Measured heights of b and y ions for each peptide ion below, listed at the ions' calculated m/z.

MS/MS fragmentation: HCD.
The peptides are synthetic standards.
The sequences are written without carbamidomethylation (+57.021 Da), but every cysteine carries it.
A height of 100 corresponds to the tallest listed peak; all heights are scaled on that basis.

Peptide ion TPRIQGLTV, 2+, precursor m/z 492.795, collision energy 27
(766.457,100)(b(7)) (219.134,69)(y(2)) (867.505,32)(b(8))
(434.256,29)(b(8)++) (653.373,25)(b(6)) (118.086,19)(y(1))
(596.352,18)(b(5)) (383.732,13)(b(7)++) (327.190,5)(b(6)++)
(468.293,4)(b(4)) (442.272,2)(y(8)++)

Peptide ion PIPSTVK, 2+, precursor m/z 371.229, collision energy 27
(531.314,100)(y(5)) (211.144,22)(b(2)) (266.160,10)(y(5)++)
(347.229,8)(y(3)) (246.181,7)(y(2)) (434.261,7)(y(4))
(147.113,6)(y(1)) (644.398,4)(y(6))

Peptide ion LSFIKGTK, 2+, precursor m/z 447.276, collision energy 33
(780.461,100)(y(7)) (693.429,68)(y(6)) (433.277,57)(y(4))
(546.361,49)(y(5)) (305.182,42)(y(3)) (390.734,33)(y(7)++)
(201.123,23)(b(2)) (147.113,22)(y(1)) (347.218,21)(y(6)++)
(348.192,11)(b(3)) (248.160,4)(y(2)) (747.440,2)(b(7))
(273.684,1)(y(5)++)

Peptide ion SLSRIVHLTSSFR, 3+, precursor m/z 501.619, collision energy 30
(597.299,100)(y(5)) (397.238,75)(b(7)++) (656.409,60)(b(6))
(710.383,54)(y(6)) (793.468,39)(b(7)) (496.251,35)(y(4))
(651.867,33)(y(11)++) (453.780,16)(b(8)++) (175.119,12)(y(1))
(557.341,11)(b(5)) (424.225,10)(y(7)++) (530.301,10)(y(9)++)
(504.303,8)(b(9)++) (201.123,7)(b(2)) (847.442,7)(y(7))
(409.219,5)(y(3)) (444.257,4)(b(4)) (473.759,2)(y(8)++)
(279.174,1)(b(5)++) (322.187,1)(y(2)) (355.695,1)(y(6)++)
(547.819,1)(b(10)++)

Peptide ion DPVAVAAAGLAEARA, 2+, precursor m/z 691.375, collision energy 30
(900.490,100)(y(10)) (383.193,95)(b(4)) (829.453,60)(y(9))
(687.378,53)(y(7)) (312.155,52)(b(3)) (999.558,50)(y(11))
(482.261,43)(b(5)) (758.416,43)(y(8)) (1070.595,42)(y(12))
(553.298,28)(b(6)) (624.335,21)(b(7)) (213.087,18)(b(2))
(517.273,13)(y(5)) (317.193,12)(y(3)) (695.372,10)(b(8))
(630.357,8)(y(6)) (446.236,7)(y(4)) (1169.664,6)(y(13))
(752.394,4)(b(9)) (246.156,2)(y(2)) (633.862,1)(y(14)++)
(865.478,1)(b(10))